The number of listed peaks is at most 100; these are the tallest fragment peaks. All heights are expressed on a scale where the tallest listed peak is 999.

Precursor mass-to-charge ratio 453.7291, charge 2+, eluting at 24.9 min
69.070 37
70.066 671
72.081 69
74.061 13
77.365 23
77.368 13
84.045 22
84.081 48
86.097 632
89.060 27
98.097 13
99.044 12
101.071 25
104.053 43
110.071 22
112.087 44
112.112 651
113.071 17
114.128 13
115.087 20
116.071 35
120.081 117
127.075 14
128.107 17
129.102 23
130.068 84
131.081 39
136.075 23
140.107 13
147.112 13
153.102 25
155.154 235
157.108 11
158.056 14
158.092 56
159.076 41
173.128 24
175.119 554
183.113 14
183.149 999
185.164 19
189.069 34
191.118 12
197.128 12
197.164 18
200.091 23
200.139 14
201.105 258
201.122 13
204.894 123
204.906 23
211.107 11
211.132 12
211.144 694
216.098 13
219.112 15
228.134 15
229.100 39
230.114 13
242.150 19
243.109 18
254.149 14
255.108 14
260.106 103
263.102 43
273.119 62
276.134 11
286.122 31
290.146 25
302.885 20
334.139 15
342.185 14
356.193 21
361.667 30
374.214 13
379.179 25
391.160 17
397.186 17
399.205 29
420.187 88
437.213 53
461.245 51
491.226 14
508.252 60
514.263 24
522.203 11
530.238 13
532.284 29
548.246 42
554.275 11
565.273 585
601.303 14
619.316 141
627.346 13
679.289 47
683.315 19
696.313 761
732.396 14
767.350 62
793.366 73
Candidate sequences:
1. [Delta:H(2)C(2)]-IAMGAFDR | good, 85%
Calculated mass: 905.4429 Da
Precursor error: +0.8 ppm
Intensity explained: 67%
Bond coverage: 7 of 7
Protein: Medium-chain specific acyl-CoA dehydrogenase, mitochondrial (Acadm, P45952)
Residues: 272-279
Protein's organism: Mus musculus
Measured neutral mass: 905.444 Da
Order taken from the database: none
Labelled peaks:
86.10  Imm-L/I
104.05  Imm-M
112.09  Imm-R-NH3
112.11  a1
120.08  Imm-F
140.11  b1
157.11  y1-H2O
158.09  y1-NH3
175.12  y1
183.15  a2
189.07  MG internal
191.12  AF-CO internal
211.14  b2
219.11  AF internal
260.11  AMG internal
263.10  FD internal
273.12  y2-NH3
276.13  GAF internal
290.15  y2
334.14  AFD internal
342.19  b3
391.16  GAFD internal
399.21  b4
420.19  y3-NH3
437.21  y3
491.23  y4-NH3
508.25  y4
548.25  y5-NH3
565.27  y5
679.29  y6-NH3
696.31  y6
767.35  y7

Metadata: The sample is from Mus musculus. Digestion enzyme: trypsin. Mass spectrometer Q Exactive, fragmentation HCD.